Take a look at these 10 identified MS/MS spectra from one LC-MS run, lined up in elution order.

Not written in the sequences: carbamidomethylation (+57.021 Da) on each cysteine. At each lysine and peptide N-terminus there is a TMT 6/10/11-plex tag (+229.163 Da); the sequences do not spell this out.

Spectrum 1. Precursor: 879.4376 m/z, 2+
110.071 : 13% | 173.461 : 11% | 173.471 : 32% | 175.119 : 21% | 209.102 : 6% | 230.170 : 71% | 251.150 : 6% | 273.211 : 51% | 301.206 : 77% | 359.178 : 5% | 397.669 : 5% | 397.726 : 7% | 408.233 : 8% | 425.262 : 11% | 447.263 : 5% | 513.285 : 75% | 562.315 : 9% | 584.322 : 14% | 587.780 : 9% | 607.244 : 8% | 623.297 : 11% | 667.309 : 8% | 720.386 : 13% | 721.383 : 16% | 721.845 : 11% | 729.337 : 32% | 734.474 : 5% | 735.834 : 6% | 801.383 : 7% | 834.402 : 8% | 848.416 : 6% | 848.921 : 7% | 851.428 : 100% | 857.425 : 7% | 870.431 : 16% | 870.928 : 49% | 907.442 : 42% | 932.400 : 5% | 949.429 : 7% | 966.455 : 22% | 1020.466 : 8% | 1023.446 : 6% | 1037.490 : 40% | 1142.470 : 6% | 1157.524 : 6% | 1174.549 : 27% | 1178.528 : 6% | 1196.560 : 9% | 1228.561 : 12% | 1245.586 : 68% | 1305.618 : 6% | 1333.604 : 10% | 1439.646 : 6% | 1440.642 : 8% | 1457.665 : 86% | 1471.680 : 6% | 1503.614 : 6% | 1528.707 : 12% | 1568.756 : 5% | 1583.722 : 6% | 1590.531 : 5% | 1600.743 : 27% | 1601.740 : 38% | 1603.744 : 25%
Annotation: 175.119: y1 +R, 425.262: y3 +HI, 562.315: y4 +H, 720.386: y6 +GT, 851.428: y7 +M, 966.455: y8 +D, 1037.490: y9 +A, 1174.549: y10 +H, 587.780: y10^2, 1245.586: y11 +A, 623.297: y11^2, 1457.665: y13 +PD, 729.337: y13^2, 301.206: b1 +A, 513.285: b3 +PD, 584.322: b4 +A, 721.383: b5 +H, 907.442: b7 +AD, 1196.560: b10 +MGT, 1333.604: b11 +H, 667.309: b11^2, 735.834: b12^2 +H, 408.233: y3-NH3, 834.402: y7-NH3, 949.429: y8-NH3, 1157.524: y10-NH3, 1228.561: y11-NH3, 1439.646: y13-H2O, 1440.642: y13-NH3, 1020.466: b8-H2O, 273.211: a1, 1305.618: a11, 870.431: p-H2O^2, 870.928: p-NH3^2, 209.102: int AH, 251.150: int HI, 607.244: int PDAHAD, 110.071: immonium H, 230.170: tag ion
Possible identities:
- APDAHADMGTHHIR | 0.99
Elemental formula: C71[13C]4H117N24[15N]O22S
Calculated monoisotopic mass: 1756.8630 Da
Error: -1.4 ppm

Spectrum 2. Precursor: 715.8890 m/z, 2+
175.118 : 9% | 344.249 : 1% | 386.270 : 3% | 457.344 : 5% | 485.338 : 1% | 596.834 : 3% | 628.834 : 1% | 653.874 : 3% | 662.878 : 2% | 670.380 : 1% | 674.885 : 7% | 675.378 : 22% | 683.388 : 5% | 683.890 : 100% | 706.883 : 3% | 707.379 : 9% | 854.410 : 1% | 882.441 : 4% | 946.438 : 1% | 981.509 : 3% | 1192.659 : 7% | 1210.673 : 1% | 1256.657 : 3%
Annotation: 175.118: y1 +R, 946.438: y9, 386.270: b1 +R, 485.338: b2 +V, 1256.657: b10, 628.834: b10^2, 882.441: y9-CH4SO, 981.509: y10-CH4SO, 1192.659: b10-CH4SO, 457.344: a2, 683.890: p-CH4SO^2, 706.883: p-H2O^2, 707.379: p-NH3^2
Possible identities:
- RVPM(ox)GVQAGDR | 0.90
Elemental formula: C56[13C]4H104N19[15N]O18S
Calculated monoisotopic mass: 1429.7663 Da
Error: -2.0 ppm

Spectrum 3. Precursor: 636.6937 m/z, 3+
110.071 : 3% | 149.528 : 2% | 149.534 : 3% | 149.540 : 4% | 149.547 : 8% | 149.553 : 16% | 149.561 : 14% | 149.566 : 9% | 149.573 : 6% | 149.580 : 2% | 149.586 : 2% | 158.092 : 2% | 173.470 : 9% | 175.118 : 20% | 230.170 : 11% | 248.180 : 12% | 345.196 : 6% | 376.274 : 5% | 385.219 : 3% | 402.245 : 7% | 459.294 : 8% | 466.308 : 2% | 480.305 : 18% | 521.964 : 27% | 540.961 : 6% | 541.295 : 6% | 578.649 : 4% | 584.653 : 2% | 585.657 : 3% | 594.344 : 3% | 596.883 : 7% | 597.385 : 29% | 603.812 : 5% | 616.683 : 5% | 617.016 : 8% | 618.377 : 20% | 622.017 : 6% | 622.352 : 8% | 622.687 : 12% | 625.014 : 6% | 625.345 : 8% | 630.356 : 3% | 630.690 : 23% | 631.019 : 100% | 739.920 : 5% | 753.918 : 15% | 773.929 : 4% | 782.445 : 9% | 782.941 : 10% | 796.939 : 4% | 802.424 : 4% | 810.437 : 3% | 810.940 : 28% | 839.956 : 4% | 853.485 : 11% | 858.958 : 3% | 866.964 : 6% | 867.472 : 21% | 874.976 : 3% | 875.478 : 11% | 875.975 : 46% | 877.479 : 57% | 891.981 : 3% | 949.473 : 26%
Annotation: 175.118: y1 +R, 402.245: y3 +NI, 949.473: y8, 603.812: y10^2 +TR, 782.445: y11^2 +K, 521.964: y11^3, 345.196: b1 +D, 480.305: b4^2 +KTR, 753.918: b9^2, 810.940: b10^2 +N, 867.472: b11^2 +I, 158.092: y1-NH3, 385.219: y3-NH3, 773.929: y11-NH3^2, 802.424: b10-NH3^2, 858.958: b11-NH3^2, 630.690: p-H2O^3, 631.019: p-NH3^3, 230.170: tag ion, 782.941: y11^2 iso1
Possible identities:
- DKTRPAYSENIR | 0.99
Elemental formula: C77[13C]8H140N22[15N]2O25
Calculated monoisotopic mass: 1907.0631 Da
Error: -2.0 ppm

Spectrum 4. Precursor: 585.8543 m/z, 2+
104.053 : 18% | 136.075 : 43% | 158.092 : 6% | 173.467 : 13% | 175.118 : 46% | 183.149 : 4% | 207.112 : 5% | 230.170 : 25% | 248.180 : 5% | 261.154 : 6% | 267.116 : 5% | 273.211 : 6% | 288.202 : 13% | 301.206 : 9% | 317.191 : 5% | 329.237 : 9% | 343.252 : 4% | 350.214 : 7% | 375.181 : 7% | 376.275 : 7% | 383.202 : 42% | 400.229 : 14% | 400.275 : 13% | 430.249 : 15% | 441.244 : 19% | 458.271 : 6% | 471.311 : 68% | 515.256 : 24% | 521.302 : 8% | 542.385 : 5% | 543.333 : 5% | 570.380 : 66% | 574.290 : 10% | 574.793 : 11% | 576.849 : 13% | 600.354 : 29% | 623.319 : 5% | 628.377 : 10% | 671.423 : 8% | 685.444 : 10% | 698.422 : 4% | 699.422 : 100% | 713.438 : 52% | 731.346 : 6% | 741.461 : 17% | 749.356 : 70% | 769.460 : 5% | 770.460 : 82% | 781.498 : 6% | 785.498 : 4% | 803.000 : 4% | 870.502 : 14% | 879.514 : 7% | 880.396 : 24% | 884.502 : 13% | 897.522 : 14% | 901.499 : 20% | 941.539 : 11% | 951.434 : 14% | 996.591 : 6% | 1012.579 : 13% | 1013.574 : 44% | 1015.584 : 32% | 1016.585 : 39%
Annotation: 175.118: y1 +R, 458.271: y4 +PSV, 628.377: y6 +GL, 741.461: y7 +L, 870.502: y8 +E, 301.206: b1 +A, 430.249: b2 +E, 543.333: b3 +L, 600.354: b4 +G, 713.438: b5 +L, 897.522: b7 +PS, 996.591: b8 +V, 158.092: y1-NH3, 441.244: y4-NH3, 879.514: b7-H2O, 273.211: a1, 685.444: a5, 576.849: p-H2O^2, 230.170: tag ion
Possible identities:
- AELGLPSVR | 0.99
Elemental formula: C49[13C]4H92N13[15N]O15
Calculated monoisotopic mass: 1169.6971 Da
Error: -2.6 ppm

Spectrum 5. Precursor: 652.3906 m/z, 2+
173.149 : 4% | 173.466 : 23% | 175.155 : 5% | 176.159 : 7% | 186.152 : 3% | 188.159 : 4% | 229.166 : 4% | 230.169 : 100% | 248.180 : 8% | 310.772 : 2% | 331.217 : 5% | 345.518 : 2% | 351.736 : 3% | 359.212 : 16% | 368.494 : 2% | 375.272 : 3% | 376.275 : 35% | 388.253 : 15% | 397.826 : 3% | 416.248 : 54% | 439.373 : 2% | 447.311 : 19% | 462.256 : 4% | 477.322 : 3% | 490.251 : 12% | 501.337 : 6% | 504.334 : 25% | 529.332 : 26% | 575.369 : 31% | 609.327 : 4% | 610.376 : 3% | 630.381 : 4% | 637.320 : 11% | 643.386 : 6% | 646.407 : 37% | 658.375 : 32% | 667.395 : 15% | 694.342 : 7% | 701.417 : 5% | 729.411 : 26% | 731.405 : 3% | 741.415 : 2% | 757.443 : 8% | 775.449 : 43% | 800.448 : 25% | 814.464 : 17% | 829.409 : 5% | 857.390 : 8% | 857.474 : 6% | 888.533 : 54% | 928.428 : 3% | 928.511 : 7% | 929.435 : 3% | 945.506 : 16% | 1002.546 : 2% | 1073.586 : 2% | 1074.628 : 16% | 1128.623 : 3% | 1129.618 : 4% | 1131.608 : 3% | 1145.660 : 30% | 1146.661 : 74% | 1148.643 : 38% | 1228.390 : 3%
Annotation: 376.275: y1 +K, 447.311: y2 +A, 504.334: y3 +G, 575.369: y4 +A, 646.407: y5 +A, 775.449: y6 +E, 888.533: y7 +I, 416.248: b1 +W, 529.332: b2 +I, 658.375: b3 +E, 729.411: b4 +A, 800.448: b5 +A, 857.474: b6 +G, 928.511: b7 +A, 757.443: y6-H2O, 388.253: a1, 501.337: a2, 630.381: a3, 701.417: a4, 643.386: p-H2O^2, 230.169: tag ion
Possible identities:
- WIEAAGAK | 0.99
Elemental formula: C55[13C]8H100N12[15N]2O15
Calculated monoisotopic mass: 1302.7702 Da
Error: -2.7 ppm
Probable second peptide in the scan: EMFGYAK, charge 2, m/z 652.36; its peaks: 490.251: b2, 610.376: y3, 637.320: b3, 667.395: y4, 694.342: b4, 814.464: y5, 945.506: y6

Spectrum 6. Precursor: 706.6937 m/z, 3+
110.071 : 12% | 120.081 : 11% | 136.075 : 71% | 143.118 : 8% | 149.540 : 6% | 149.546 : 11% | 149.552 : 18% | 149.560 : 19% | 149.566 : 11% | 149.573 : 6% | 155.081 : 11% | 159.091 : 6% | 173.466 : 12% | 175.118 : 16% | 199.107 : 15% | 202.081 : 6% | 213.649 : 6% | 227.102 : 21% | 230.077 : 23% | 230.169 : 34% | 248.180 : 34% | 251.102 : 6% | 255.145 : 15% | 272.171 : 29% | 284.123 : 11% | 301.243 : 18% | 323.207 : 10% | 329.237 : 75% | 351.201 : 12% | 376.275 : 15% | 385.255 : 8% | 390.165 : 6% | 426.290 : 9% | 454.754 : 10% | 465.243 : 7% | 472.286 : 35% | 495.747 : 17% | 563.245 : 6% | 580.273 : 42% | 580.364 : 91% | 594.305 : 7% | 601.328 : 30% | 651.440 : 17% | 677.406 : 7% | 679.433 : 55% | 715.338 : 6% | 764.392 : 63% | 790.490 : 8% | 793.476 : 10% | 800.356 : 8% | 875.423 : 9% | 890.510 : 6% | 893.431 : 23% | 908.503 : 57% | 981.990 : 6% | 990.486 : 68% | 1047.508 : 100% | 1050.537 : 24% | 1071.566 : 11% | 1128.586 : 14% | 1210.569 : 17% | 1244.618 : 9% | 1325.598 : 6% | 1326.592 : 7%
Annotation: 175.118: y1 +R, 272.171: y2 +P, 385.255: y3 +L, 472.286: y4 +S, 601.328: y5 +E, 764.392: y6 +Y, 893.431: y7 +E, 990.486: y8 +P, 495.747: y8^2, 1047.508: y9 +G, 1210.569: y10 +Y, 1325.598: y11 +D, 329.237: b1 +V, 426.290: b2 +P, 580.364: b4 +PG, 679.433: b5 +V, 793.476: b6 +N, 908.503: b7 +D, 1071.566: b8 +Y, 1128.586: b9 +G, 255.145: y2-NH3, 875.423: y7-H2O, 301.243: a1, 651.440: a5, 155.081: int PG, 199.107: int PE-CO, 202.081: int ND-CO, 227.102: int PE, 230.077: int ND, 284.123: int GPE, 351.201: int PPGV, 390.165: int PEY, 465.243: int PPGVN, 580.273: int PPGVND, 136.075: immonium Y, 230.169: tag ion, 1326.592: y11 iso1
Possible identities:
- VPPGVNDYGPEYESLPR | 0.99
Elemental formula: C93[13C]4H145N22[15N]O30
Calculated monoisotopic mass: 2117.0632 Da
Error: -1.9 ppm

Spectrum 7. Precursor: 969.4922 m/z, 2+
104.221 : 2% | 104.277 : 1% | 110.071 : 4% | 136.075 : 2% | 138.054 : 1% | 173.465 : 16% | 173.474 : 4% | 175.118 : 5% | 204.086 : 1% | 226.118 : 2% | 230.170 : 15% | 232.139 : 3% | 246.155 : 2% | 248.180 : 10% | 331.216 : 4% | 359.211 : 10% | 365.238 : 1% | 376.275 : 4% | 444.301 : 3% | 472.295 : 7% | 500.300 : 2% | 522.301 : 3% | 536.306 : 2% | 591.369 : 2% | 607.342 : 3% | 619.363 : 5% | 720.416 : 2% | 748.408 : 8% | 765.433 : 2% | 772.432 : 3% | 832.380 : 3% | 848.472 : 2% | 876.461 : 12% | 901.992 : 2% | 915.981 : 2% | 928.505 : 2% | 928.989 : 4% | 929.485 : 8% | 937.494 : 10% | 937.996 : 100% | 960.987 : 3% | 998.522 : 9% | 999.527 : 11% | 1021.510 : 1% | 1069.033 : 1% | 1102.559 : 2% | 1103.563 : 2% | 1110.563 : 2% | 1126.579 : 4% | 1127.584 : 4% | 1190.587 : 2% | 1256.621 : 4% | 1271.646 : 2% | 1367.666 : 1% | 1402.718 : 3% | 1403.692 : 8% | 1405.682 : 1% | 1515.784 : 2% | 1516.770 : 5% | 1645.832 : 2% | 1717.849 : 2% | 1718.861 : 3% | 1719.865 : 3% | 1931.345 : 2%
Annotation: 175.118: y1 +R, 1190.587: y10, 359.211: b1 +E, 472.295: b2 +I, 619.363: b3 +F, 748.408: b4 +E, 876.461: b5 +Q, 1102.559: b7 +PE, 1515.784: b11, 772.432: y7-CH4SO, 998.522: y9-CH4SO, 1126.579: y10-CH4SO, 331.216: a1, 444.301: a2, 591.369: a3, 848.472: a5, 937.494: p-CH4SO^2, 960.987: p-NH3^2, 230.170: tag ion, 999.527: y9-CH4SO iso1, 1103.563: b7 iso1, 1127.584: y10-CH4SO iso1
Possible identities:
- EIFEQPESVINTM(ox)R | 0.99
Elemental formula: C81[13C]4H137N20[15N]O28S
Calculated monoisotopic mass: 1936.9767 Da
Error: -3.5 ppm

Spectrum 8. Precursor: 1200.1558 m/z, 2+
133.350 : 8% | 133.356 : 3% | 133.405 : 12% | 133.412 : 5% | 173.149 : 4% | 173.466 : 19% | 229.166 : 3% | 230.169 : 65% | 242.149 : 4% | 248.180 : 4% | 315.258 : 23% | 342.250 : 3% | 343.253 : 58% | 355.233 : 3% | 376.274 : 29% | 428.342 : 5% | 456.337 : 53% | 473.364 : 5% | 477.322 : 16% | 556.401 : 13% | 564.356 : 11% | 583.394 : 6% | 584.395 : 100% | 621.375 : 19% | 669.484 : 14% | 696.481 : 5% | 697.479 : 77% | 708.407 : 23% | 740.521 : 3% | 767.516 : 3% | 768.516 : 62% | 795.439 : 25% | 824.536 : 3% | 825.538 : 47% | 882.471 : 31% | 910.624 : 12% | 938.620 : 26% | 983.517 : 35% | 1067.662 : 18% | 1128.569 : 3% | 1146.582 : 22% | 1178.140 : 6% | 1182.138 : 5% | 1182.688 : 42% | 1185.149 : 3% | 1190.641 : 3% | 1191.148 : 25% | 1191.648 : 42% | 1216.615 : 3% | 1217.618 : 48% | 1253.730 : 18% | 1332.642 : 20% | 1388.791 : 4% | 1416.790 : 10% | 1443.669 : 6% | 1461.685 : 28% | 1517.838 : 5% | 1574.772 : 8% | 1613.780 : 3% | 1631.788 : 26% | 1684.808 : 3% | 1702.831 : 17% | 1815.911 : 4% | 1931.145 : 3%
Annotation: 376.274: y1 +K, 477.322: y2 +T, 564.356: y3 +S, 621.375: y4 +G, 708.407: y5 +S, 795.439: y6 +S, 882.471: y7 +S, 983.517: y8 +T, 1146.582: y9 +Y, 1217.618: y10 +A, 1332.642: y11 +D, 1461.685: y12 +E, 1574.772: y13 +I, 1631.788: y14 +G, 1702.831: y15 +A, 1815.911: y16 +L, 343.253: b1 +L, 456.337: b2 +L, 584.395: b3 +Q, 697.479: b4 +L, 768.516: b5 +A, 825.538: b6 +G, 938.620: b7 +I, 1067.662: b8 +E, 1182.688: b9 +D, 1253.730: b10 +A, 1416.790: b11 +Y, 1517.838: b12 +T, 1128.569: y9-H2O, 1443.669: y12-H2O, 1613.780: y14-H2O, 1684.808: y15-H2O, 315.258: a1, 428.342: a2, 556.401: a3, 669.484: a4, 740.521: a5, 910.624: a7, 1388.791: a11, 1191.148: p-H2O^2, 1191.648: p-NH3^2, 242.149: int LQ, 355.233: int LQL, 230.169: tag ion
Possible identities:
- LLQLAGIEDAYTSSSGSTK | 0.99
Elemental formula: C99[13C]8H177N23[15N]2O36
Calculated monoisotopic mass: 2398.2997 Da
Error: -1.1 ppm

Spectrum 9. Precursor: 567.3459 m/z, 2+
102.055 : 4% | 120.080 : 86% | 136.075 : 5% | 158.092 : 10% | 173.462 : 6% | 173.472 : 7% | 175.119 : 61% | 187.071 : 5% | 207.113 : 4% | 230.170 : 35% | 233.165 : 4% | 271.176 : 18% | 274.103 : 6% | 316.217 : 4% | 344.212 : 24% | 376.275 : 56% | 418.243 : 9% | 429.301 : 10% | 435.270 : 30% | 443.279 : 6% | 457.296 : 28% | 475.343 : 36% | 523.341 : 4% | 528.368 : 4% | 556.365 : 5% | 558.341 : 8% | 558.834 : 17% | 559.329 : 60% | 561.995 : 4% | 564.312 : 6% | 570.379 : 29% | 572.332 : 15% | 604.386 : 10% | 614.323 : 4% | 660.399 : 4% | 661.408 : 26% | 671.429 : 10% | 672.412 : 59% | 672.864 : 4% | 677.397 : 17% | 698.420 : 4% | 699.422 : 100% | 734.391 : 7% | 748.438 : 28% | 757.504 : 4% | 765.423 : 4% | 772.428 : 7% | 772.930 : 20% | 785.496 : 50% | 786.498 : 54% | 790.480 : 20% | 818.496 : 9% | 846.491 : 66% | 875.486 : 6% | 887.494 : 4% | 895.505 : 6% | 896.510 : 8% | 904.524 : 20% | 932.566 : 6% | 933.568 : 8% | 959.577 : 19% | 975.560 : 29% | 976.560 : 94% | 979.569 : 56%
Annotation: 175.119: y1 +R, 435.270: y3 +FL, 564.312: y4 +E, 677.397: y5 +L, 790.480: y6 +I, 344.212: b1 +N, 457.296: b2 +I, 570.379: b3 +L, 699.422: b4 +E, 846.491: b5 +F, 959.577: b6 +L, 158.092: y1-NH3, 271.176: y2-NH3, 418.243: y3-NH3, 316.217: a1, 429.301: a2, 671.429: a4, 818.496: a5, 558.341: p-H2O^2, 558.834: p-NH3^2, 102.055: immonium E, 120.080: immonium F, 230.170: tag ion
Possible identities:
- NILEFLR | 0.99
Elemental formula: C50[13C]4H89N12[15N]O13
Calculated monoisotopic mass: 1132.6807 Da
Error: -3.1 ppm

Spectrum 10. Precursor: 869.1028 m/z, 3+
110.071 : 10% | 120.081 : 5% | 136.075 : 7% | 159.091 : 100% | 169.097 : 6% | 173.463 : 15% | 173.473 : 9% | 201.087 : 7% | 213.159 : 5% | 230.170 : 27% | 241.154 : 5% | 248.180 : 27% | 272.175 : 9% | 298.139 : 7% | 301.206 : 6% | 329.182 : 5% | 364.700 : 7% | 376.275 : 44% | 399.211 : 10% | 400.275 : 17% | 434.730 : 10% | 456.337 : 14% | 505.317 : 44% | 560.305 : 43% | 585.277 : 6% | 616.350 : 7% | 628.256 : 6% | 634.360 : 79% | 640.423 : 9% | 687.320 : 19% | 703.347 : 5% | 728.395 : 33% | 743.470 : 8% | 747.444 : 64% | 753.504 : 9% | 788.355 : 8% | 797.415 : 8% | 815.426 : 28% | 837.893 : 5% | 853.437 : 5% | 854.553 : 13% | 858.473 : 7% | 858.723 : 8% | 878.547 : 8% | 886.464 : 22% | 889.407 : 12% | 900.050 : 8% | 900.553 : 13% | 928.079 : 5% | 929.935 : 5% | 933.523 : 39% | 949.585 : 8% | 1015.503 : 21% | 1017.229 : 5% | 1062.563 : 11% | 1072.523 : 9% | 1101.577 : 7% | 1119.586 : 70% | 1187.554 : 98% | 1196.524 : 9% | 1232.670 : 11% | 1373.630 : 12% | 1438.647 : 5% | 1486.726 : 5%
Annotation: 376.275: y1 +K, 505.317: y2 +E, 634.360: y3 +E, 747.444: y4 +L, 933.523: y5 +W, 1062.563: y6 +E, 1119.586: y7 +G, 1232.670: y8 +L, 301.206: b1 +A, 400.275: b2 +V, 560.305: b3 +C, 728.395: b5 +PA, 815.426: b6 +S, 886.464: b7 +A, 1015.503: b8 +E, 1072.523: b9 +G, 1187.554: b10 +D, 1373.630: b11 +W, 1486.726: b12 +L, 616.350: y3-H2O, 1101.577: y7-H2O, 797.415: b6-H2O, 858.473: a7, 169.097: int PA, 201.087: int AE, 159.091: immonium W, 230.170: tag ion
Possible identities:
- AVCPASAEGDWLGEWLEEK | 0.99
Elemental formula: C111[13C]8H179N25[15N]2O36S
Calculated monoisotopic mass: 2604.2936 Da
Error: -2.7 ppm

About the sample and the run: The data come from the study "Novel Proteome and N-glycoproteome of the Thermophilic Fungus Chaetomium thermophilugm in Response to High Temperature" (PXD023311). Sample: Thermochaetoides thermophila. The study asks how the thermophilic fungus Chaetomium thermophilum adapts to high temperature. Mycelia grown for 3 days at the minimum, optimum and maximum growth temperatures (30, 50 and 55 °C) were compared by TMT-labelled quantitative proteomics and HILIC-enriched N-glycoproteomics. Sample conditions: strain: CGMCC 3.17990; material: mycelium; medium: CCM medium; time: 3 days growth; temperature: 30, 50 and 55 °C mixed in one TMT set; fraction: 10. Digested with trypsin. Precursors were fragmented using HCD; instrument: Q Exactive Plus.